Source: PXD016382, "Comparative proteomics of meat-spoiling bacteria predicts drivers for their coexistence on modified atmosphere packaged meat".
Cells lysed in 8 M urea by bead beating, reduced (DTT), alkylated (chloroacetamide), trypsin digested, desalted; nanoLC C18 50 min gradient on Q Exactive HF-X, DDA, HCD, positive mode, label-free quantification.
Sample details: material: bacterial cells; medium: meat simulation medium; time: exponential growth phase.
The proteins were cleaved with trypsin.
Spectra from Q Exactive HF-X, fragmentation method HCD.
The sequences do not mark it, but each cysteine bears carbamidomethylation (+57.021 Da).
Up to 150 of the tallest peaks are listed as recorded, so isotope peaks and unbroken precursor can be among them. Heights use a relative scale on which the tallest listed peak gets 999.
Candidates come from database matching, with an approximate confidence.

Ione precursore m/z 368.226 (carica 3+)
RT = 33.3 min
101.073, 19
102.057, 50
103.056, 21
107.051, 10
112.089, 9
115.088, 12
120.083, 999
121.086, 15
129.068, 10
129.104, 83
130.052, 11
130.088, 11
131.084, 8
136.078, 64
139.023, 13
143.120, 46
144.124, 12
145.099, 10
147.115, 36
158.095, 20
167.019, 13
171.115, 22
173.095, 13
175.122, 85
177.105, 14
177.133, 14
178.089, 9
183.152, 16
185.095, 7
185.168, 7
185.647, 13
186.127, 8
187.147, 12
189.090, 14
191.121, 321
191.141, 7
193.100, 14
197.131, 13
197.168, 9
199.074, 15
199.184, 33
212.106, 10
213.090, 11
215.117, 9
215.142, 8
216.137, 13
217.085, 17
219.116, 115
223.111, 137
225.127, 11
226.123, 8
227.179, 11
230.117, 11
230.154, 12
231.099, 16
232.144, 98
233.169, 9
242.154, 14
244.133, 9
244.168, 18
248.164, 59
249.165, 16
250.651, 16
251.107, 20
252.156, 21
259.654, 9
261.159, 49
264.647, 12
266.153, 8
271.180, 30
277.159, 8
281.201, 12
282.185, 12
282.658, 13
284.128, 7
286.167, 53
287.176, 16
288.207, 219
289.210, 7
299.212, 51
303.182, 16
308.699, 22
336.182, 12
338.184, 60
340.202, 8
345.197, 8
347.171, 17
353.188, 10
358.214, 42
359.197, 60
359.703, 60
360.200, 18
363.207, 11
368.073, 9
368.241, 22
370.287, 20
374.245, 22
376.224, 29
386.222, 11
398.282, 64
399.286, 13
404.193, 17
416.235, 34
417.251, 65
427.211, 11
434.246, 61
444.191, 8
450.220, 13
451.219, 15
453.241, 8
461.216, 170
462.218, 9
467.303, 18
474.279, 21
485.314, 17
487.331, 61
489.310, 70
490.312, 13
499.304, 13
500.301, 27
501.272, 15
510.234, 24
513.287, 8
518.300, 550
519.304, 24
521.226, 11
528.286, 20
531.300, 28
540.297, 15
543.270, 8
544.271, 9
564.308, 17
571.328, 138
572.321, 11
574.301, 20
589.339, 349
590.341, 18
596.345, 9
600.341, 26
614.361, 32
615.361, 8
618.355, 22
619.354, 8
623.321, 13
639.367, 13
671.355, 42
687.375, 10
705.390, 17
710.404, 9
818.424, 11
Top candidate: KGLVSEIQTK - 90%
Modifications: none; Chemical formula: C48H87N13O16; Calculated mass: 1101.6394 Da; Protein: Large ribosomal subunit protein uL10 (rplJ, A0A1D2L463); Position in protein: 11-20; Species: Brochothrix thermosphacta
Assignments: {"101.073": "imm. Q", "102.057": "imm. E", "129.104": "y1-H2O", "130.088": "y1-NH3", "147.115": "y1", "186.127": "b2", "230.154": "y2-H2O", "248.164": "y2", "249.165": "y2 iso1", "281.201": "b3-H2O", "282.185": "b3-NH3", "299.212": "b3", "358.214": "y3-H2O", "359.197": "y3-NH3", "360.200": "y3-NH3 iso1", "370.287": "a4", "376.224": "y3", "398.282": "b4", "399.286": "b4 iso1", "467.303": "b5-H2O", "485.314": "b5", "489.310": "y4", "490.312": "y4 iso1", "596.345": "b6-H2O", "600.341": "y5-H2O", "614.361": "b6", "615.361": "b6 iso1", "618.355": "y5", "619.354": "y5 iso1", "687.375": "y6-H2O", "705.390": "y6"}